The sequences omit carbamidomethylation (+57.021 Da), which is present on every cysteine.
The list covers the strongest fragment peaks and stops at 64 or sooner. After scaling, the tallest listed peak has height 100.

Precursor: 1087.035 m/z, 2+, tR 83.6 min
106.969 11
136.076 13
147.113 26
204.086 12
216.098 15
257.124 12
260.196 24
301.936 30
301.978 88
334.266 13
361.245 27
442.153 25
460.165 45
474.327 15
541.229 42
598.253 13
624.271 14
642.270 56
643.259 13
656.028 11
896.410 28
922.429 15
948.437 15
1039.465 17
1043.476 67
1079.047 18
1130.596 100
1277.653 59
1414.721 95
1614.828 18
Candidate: DENTVTVHFPAEEETLTIK [99%]
Modifications: none | Cleavages seen: 9 of 18 | Observed mass: 2172.055 Da | Residues whose order the peaks leave open: D1-T4, T6-V7, P10-T15
What each peak is: y1 147.113, internal-NT 216.098, y2 260.196, y3 361.245, b4-H2O 442.153, b4 460.165, y4 474.327, b5-H2O 541.229, b6-H2O 642.270, b6-NH3 643.259, b8 896.410, b17-H2O++ 948.437, b9 1043.476, y10 1130.596, y11 1277.653, y12 1414.721, y14 1614.828

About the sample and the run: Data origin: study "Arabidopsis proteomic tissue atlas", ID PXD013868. Derived from Arabidopsis thaliana. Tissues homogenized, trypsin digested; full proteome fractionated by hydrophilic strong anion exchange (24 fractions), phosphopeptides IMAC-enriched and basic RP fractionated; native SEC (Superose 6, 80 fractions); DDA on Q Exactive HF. Sample details: strain: Columbia-0; genotype: wild type. Digestion of the proteins employed trypsin. Instrument: Q Exactive HF (fragmentation by HCD).